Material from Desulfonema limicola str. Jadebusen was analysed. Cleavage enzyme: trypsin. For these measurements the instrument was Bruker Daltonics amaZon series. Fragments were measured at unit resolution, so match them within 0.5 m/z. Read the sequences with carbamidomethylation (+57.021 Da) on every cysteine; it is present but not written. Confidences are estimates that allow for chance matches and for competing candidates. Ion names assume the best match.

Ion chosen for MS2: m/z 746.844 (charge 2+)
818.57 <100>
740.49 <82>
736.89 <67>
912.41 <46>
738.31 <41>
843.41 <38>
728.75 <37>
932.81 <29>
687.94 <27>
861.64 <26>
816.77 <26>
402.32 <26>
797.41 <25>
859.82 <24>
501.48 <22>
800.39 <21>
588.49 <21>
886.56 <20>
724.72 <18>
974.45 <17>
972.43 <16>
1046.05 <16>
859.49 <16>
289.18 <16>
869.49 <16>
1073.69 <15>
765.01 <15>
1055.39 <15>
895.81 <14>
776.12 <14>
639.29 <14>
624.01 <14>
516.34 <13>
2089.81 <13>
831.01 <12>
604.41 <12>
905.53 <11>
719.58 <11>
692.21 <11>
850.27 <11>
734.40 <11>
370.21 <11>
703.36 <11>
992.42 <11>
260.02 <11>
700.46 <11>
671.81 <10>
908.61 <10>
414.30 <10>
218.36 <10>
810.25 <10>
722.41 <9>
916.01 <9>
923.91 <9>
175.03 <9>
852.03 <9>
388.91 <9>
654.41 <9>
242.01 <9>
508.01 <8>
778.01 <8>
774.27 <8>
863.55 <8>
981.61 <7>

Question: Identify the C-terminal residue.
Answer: Residue: arginine (R).

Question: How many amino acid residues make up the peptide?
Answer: 13 residues in total.

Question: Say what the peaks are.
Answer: 289.18: y2 +NR, 402.32: y3 +I, 501.48: y4 +V, 588.49: y5 +S, 818.57: y7 +TE, 905.53: b8, 992.42: b9 +S, 700.46: y6-NH3, 974.45: b9-H2O, 738.31: p-H2O²⁺

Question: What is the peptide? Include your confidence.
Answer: EDDDSLTESVINR (confidence 99%)

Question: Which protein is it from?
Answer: Uncharacterized protein (dnl_52780, A0A975BCL4), residues 48 to 60.

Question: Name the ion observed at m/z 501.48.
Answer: m/z 501.48 is identified as y4, representing the last 4 residues (VINR), charge 1+.